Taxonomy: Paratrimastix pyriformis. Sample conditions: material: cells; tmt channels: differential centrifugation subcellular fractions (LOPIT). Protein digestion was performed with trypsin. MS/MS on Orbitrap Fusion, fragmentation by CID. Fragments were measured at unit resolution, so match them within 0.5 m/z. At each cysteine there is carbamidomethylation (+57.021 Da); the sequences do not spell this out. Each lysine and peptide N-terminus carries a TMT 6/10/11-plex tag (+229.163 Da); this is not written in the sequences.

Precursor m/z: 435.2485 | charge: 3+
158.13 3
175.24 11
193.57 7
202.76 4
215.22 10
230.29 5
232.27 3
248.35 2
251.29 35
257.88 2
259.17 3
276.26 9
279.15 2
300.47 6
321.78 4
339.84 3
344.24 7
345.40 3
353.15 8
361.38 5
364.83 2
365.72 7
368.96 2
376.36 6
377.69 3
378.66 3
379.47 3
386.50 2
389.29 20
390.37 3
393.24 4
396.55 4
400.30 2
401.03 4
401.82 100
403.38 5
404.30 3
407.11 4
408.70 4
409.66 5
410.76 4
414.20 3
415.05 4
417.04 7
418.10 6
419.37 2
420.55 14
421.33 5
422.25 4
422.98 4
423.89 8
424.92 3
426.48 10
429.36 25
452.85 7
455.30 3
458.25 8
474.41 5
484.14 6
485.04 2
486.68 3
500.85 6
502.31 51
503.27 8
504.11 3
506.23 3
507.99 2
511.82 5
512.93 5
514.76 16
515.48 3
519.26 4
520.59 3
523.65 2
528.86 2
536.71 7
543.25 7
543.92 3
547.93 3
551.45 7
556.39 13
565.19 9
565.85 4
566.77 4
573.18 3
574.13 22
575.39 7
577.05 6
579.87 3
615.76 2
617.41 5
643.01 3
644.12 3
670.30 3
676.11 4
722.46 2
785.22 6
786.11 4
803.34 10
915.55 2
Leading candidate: RDWDLLTR
P(correct): 0.99
Backbone bonds with an ion: 6 of 7; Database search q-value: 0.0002; Taxon: Paratrimastix pyriformis; Observed mass: 1302.724 Da
Marked peaks: 401.82: b4++; 502.31: y4+; 251.29: b2++; 429.36: precursor-H2O+++; 389.29: y3+; 514.76: b6++; 556.39: b7-H2O++; 175.24: y1+; 803.34: y6+; 276.26: y2+; 565.19: b7++; 503.27: y4+ M+1; 458.25: b5++; 617.41: y5+; 390.37: y3+ M+1; 915.55: b5+